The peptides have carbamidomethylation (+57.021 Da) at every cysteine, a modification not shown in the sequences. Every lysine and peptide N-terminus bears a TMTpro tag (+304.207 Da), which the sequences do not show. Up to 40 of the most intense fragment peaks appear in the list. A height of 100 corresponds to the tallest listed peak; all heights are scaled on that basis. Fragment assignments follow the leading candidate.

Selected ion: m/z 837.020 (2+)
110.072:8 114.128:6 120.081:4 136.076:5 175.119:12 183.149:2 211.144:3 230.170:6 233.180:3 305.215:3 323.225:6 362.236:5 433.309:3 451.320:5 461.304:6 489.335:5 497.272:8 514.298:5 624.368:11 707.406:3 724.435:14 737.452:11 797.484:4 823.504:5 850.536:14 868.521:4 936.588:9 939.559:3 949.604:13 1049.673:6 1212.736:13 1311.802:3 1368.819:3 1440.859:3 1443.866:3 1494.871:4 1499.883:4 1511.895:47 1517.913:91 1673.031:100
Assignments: 1673.031 [parent], 850.536 [b5], 724.435 [y6], 949.604 [b6], 1212.736 [y10], 175.119 [y1], 737.452 [b4], 624.368 [b3], 936.588 [y8], 497.272 [y4-NH3], 461.304 [b2], 1049.673 [y9], 823.504 [y7], 362.236 [b1], 136.076 [Y immonium], 514.298 [y4], 305.215 [tag ion], 433.309 [a2], 1311.802 [y11], 707.406 [y6-NH3]
Peptide matches:
#1 GVYILVPLPLER, 0.99
PTMs: only the fixed ones; Chemical formula: C74[13C]7H134N16[15N]2O19; Bond coverage: 8 of 11; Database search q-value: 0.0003; Protein: Transforming growth factor-beta receptor-associated protein 1 isoform X1 (TGFBRAP1, A0A9F2R1P6); Position in protein: 303-314; Organism: Python bivittatus; Observed mass: 1672.025 Da; Order not fixed by the main ion series: P7-L8, P9-E11

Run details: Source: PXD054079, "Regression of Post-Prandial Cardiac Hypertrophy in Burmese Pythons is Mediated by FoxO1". The sample was sourced from Python bivittatus. Experimental condition: material: heart ventricle tissue; mixed: pooled feeding timepoints (TMT multiplex). Digestion enzyme: trypsin. The instrument used was Q Exactive HF-X. The peak lists were processed by MaxQuant, which moves fragments of known charge to their 1+ m/z.